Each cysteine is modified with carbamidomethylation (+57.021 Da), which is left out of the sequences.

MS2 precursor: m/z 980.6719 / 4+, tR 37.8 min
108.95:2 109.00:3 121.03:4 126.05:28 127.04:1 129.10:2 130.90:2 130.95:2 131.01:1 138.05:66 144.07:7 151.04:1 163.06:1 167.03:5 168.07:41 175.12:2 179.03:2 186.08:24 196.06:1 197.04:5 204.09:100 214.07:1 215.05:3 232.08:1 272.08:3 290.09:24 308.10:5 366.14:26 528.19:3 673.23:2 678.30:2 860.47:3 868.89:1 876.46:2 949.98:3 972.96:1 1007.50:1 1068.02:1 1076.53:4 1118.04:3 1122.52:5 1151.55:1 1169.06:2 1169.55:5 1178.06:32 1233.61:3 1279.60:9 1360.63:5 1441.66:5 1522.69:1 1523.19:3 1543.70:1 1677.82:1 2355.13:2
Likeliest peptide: YKGTAGNALMDGASQLVGEN(HexNAc4Hex4NeuGc1)R (high)
Mods: an N-glycan of composition HexNAc4Hex4NeuGc1 on N20 | Molecular formula: C156H255N33O81S | Theoretical neutral mass: 3918.6570 Da | Backbone bonds with an ion: 5 of 20 | From protein: Fibrinogen beta chain (Fgb, Q8K0E8) | Residues: 365-385 | Protein's organism: Mus musculus | Precursor neutral mass: 3918.658 Da | Order not fixed by the main ion series: Y1-L9, G12-V17, G18-N20
Fragment ions: 175.12 = y1 | 876.46 = b9 | 1007.50 = b10 | 1122.52 = b11 | 1677.82 = b17 | 138.05 = ox HexNAc fragment | 144.07 = ox HexNAc fragment | 168.07 = ox HexNAc-2H2O | 186.08 = ox HexNAc-H2O | 204.09 = ox HexNAc | 290.09 = ox NeuGc-H2O | 308.10 = ox NeuGc | 366.14 = ox HexHexNAc | 528.19 = ox Hex2HexNAc | 1076.53 = Y0^2 | 1178.06 = Y1^2 | 1279.60 = Y2^2 | 1360.63 = Y3^2 | 1441.66 = Y4^2 | 1522.69 = Y5^2 | 2355.13 = Y1 | 1523.19 = Y5^2 M+1

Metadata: Organism of origin: Mus musculus. Proteins from plasma digested with trypsin, peptides fractionated offline (Dionex Ultimate 3000), separated by Easy-nLC 1200 and measured on Orbitrap Exploris 480 or Q Exactive HF; DDA library runs, DIA for samples. Experimental condition: material: blood plasma. The peptides come from proteins digested with trypsin. Fragmentation type: HCD.